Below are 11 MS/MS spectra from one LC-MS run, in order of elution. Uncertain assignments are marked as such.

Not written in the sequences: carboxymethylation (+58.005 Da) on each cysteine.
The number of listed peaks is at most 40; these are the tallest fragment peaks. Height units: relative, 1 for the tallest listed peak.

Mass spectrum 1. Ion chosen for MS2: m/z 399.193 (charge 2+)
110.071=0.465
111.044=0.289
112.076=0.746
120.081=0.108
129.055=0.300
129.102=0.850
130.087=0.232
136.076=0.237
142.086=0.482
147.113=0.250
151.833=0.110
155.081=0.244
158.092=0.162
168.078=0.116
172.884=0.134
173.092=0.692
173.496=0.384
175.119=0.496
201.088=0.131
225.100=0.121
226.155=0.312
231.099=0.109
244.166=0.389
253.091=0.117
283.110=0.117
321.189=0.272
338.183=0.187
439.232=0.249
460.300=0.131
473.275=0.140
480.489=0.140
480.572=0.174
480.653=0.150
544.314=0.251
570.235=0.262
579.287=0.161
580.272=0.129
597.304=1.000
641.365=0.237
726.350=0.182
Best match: AEGTTYR - high
Formula: C33H52N10O13
Share of listed intensity explained: 32%
Bonds covered: 5 of 6
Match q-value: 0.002
From protein: AP-3 complex subunit delta-1 (AP3D1, O14617)
Residues: 387-393
Neutral mass: 796.371 Da
Stretches of unproven order: G3-T4
Assigned peaks:
y1 175.119
y2 338.183
y3 439.232
y5 597.304
y6 726.350
b2 201.088
y1-17 158.092
y5-18 579.287
y5-17 580.272
a2 173.092
immonium Y 136.076

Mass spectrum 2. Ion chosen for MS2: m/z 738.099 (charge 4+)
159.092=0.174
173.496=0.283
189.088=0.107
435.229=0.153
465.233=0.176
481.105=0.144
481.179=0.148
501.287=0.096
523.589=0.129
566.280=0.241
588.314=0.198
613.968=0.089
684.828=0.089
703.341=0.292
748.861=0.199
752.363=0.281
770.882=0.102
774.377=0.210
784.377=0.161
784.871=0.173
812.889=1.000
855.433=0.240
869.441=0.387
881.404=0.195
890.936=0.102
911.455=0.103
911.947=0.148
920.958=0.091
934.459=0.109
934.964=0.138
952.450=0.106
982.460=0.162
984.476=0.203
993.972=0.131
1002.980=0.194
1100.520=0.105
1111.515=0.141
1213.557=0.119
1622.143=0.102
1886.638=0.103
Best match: (pyro)-QRRVEHNQSYSQAGITETEWTSGSSK - fairly high
Formula: C123H189N39O46
Share of listed intensity explained: 46%
Bonds covered: 10 of 25
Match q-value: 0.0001
From protein: Lamina-associated polypeptide 2, isoforms beta/gamma (TMPO, P42167)
Residues: 214-239
Neutral mass: 2948.367 Da
Stretches of unproven order: Q1-S11, T16-E17, S22-K26
Assigned peaks:
y5 465.233
y6 566.280
y7 752.363
y8 881.404
y9 982.460
b11^2 684.828
b12^2 748.861
b13^2 784.377
b14^2 812.889
b15^2 869.441
b17^2 984.476
int(TS) 189.088
immonium W 159.092

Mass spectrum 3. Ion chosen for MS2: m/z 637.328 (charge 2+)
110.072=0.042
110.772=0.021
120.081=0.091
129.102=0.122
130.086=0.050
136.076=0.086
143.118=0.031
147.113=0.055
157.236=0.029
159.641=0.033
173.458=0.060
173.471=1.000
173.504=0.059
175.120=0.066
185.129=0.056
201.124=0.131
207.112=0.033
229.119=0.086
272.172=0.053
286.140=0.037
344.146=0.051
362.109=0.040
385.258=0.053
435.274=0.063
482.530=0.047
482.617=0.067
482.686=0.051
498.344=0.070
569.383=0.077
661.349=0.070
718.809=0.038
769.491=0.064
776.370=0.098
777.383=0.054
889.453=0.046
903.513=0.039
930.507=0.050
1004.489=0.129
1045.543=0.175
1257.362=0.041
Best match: VEDCSIALLPR - high
Formula: C54H92N14O19S
Share of listed intensity explained: 25%
Bonds covered: 8 of 10
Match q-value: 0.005
From protein: Receptor-type tyrosine-protein phosphatase mu (PTPRM, P28827)
Residues: 1202-1212
Neutral mass: 1272.641 Da
Stretches of unproven order: V1-E2, S5-I6
Assigned peaks:
y1 175.120
y2 272.172
y3 385.258
y4 498.344
y5 569.383
y7 769.491
y8 930.507
y9 1045.543
b2 229.119
b3 344.146
a2 201.124

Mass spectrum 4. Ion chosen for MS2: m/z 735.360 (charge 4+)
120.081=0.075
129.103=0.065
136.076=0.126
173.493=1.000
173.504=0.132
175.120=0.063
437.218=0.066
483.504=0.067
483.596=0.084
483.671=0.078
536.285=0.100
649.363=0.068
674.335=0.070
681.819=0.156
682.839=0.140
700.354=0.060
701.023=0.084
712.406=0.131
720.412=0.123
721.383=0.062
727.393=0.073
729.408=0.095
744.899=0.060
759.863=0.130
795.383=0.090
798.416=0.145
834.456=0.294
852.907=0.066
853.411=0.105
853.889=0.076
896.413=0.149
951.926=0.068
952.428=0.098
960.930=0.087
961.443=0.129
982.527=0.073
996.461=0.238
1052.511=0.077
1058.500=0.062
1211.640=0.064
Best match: GHELVLANIAESDAGVYTCHAANLAGQR - high
Formula: C124H196N38O43S
Share of listed intensity explained: 43%
Bonds covered: 14 of 27
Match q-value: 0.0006
From protein: Inactive tyrosine-protein kinase 7 (PTK7, Q13308)
Residues: 373-400
Neutral mass: 2937.411 Da
Stretches of unproven order: G1-L4, G15-V16, Y17-A21, A22-Q27
Assigned peaks:
y1 175.120
y7 729.408
y12^2 681.819
y14^2 759.863
y15^2 795.383
y16^2 852.907
y17^2 896.413
y18^2 960.930
y19^2 996.461
b4 437.218
b5 536.285
b6 649.363
b7 720.412
b8 834.456
y18-18^2 951.926
y18-17^2 952.428
immonium Y 136.076
y16^2+i 853.411

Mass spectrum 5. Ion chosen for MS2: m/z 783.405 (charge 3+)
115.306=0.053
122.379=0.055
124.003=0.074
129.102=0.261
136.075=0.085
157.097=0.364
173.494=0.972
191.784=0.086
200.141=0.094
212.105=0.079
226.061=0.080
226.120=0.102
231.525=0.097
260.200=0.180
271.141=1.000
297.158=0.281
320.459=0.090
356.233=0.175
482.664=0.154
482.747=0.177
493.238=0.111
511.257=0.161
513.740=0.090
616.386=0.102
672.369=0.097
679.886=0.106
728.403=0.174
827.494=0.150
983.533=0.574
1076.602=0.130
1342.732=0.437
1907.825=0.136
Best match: no confident match
Neutral mass: 2347.193 Da

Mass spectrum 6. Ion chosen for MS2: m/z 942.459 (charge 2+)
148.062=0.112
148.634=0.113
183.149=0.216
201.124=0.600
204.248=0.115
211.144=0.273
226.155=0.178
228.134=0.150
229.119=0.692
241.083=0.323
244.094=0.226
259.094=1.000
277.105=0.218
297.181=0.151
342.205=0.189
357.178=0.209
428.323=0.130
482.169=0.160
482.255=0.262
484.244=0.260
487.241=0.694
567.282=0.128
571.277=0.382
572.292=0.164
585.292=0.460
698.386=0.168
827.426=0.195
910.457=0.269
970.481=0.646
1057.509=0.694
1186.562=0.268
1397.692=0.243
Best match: DLLNELESPKEEPIEE - high
Formula: C81H130N18O33
Share of listed intensity explained: 77%
Bonds covered: 9 of 15
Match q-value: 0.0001
From protein: WD repeat-containing protein 11 (WDR11, Q9BZH6)
Residues: 1209-1224
Neutral mass: 1882.903 Da
Stretches of unproven order: D1-L2, N4-E5, P9-E12, P13-I14
Assigned peaks:
y1 148.062
y2 277.105
y4 487.241
y8 970.481
y9 1057.509
y10 1186.562
b2 229.119
b3 342.205
b5 585.292
b7 827.426
b12 1397.692
y2-18 259.094
b5-18 567.282
a2 201.124
int(PI-28) 183.149
int(PI) 211.144
int(PK) 226.155
int(LN) 228.134
int(NE) 244.094
int(LNE) 357.178
int(PKEE) 484.244

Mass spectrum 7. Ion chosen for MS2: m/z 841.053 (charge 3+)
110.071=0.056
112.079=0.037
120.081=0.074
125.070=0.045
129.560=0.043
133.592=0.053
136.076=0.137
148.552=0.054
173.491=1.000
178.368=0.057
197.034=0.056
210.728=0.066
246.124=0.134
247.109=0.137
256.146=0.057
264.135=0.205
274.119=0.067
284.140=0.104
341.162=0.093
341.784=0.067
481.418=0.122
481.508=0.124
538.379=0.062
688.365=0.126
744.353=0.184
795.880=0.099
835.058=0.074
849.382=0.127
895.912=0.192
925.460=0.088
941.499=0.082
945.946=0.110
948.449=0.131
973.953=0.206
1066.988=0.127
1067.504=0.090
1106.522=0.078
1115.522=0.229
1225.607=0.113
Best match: QYPWGVAEVENGEHCDFTILR - fairly high
Formula: C112H161N29O36S
Share of listed intensity explained: 35%
Bonds covered: 6 of 20
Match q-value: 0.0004
From protein: Septin-7 (SEPTIN7, Q16181)
Residues: 266-286
Neutral mass: 2520.137 Da
Stretches of unproven order: Q1-Y2, G5-V6, A7-E8, V9-H14, C15-R21
Assigned peaks:
y7 925.460
y13^2 795.880
y15^2 895.912
y17^2 973.953
y18^2 1066.988
y19^2 1115.522
y19-18^2 1106.522
b2-18 274.119
a2 264.135
parent-18^3 835.058
int(PWG) 341.162
immonium H 110.071
immonium F 120.081
immonium Y 136.076

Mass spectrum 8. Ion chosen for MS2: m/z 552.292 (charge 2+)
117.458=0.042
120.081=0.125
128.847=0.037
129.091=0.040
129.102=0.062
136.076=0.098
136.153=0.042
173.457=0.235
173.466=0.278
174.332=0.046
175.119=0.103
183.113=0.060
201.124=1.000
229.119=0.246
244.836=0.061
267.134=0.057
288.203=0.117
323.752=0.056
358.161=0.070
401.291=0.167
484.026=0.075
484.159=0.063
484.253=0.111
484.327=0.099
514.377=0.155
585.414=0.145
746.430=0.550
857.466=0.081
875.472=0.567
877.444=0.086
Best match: DLECALLLR - high
Formula: C47H82N12O16S
Share of listed intensity explained: 66%
Bonds covered: 7 of 8
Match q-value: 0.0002
From protein: Serine/threonine-protein kinase TAO2 (TAOK2, Q9UL54)
Residues: 674-682
Neutral mass: 1102.569 Da
Stretches of unproven order: D1-L2
Assigned peaks:
y1 175.119
y2 288.203
y3 401.291
y4 514.377
y5 585.414
y6 746.430
y7 875.472
b2 229.119
b3 358.161
y7-18 857.466
a2 201.124

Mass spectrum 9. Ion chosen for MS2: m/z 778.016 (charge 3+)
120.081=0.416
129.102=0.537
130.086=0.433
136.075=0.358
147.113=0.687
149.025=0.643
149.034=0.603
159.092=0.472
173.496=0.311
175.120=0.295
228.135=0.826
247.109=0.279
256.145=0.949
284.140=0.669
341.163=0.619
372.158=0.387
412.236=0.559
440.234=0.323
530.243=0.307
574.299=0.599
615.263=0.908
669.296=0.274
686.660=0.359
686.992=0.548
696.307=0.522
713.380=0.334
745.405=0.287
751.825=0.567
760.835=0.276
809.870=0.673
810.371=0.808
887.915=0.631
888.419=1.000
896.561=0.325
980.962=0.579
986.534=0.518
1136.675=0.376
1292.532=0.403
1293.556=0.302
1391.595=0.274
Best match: (pyro)-QYPWGVVQVENENHCDFVK - fairly high
Formula: C105H146N26O33S
Share of listed intensity explained: 60%
Bonds covered: 9 of 18
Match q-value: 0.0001
Neutral mass: 2331.026 Da
Stretches of unproven order: Q1-Y2, V7-Q8, E10-H14, C15-V18
Assigned peaks:
y1 147.113
y5 669.296
y10 1292.532
y11 1391.595
y11^2 696.307
y13^2 809.870
y15^2 887.915
y16^2 980.962
y17^3 686.660
b3 372.158
b5 615.263
y1-18 129.102
y1-17 130.086
y12-17^2 751.825
a2 247.109
int(PWG) 341.163
int(PWGV) 440.234
immonium F 120.081
immonium Y 136.075
immonium W 159.092
y17^3+i 686.992
y13^2+i 810.371
y15^2+i 888.419

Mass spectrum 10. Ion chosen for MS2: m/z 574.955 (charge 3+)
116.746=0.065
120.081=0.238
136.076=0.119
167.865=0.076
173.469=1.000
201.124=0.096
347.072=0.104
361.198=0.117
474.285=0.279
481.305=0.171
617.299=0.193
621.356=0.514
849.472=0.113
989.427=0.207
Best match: LPDYQEQDIFLWR - low; or IPDYQEQDIFLWR - low
The sequence fits with Ile and with Leu.
Neutral mass: 1721.843 Da
Assigned peaks (top candidate):
y2 361.198
y3 474.285
y4 621.356
y6 849.472
b5 617.299
b8 989.427
immonium F 120.081
immonium Y 136.076

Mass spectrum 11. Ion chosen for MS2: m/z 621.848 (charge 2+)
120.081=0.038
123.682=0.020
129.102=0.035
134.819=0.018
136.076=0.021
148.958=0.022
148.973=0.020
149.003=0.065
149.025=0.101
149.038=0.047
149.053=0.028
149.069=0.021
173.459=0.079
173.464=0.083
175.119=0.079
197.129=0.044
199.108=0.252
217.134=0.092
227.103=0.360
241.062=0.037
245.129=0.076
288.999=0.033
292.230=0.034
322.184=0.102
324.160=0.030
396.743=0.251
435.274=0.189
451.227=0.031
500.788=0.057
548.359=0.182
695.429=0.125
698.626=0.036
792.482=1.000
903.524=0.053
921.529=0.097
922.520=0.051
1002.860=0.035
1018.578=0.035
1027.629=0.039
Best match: (pyro)-QLPEPFILFR - high
Formula: C62H91N13O14
Share of listed intensity explained: 79%
Bonds covered: 7 of 9
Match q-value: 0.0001
From protein: Rho GTPase-activating protein 29 (ARHGAP29, Q52LW3)
Residues: 749-758
Neutral mass: 1241.681 Da
Stretches of unproven order: Q1-L2, L8-F9
Assigned peaks:
y1 175.119
y3 435.274
y4 548.359
y5 695.429
y6 792.482
y6^2 396.743
y7 921.529
y8 1018.578
b3 322.184
b4 451.227
y7-18 903.524
y8-18^2 500.788
a2 197.129
int(PE-28) 199.108
int(PF-28) 217.134
int(PE) 227.103
int(PF) 245.129
int(PEP) 324.160
immonium F 120.081

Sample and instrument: The sample originates from Homo sapiens. Experimental condition: material: immortalized podocytes, streptavidin pulldown; treatment: BioID bait Rac1; genotype: wild type. Peptides were generated by digestion with trypsin. The experiment used Orbitrap Fusion as its mass spectrometer.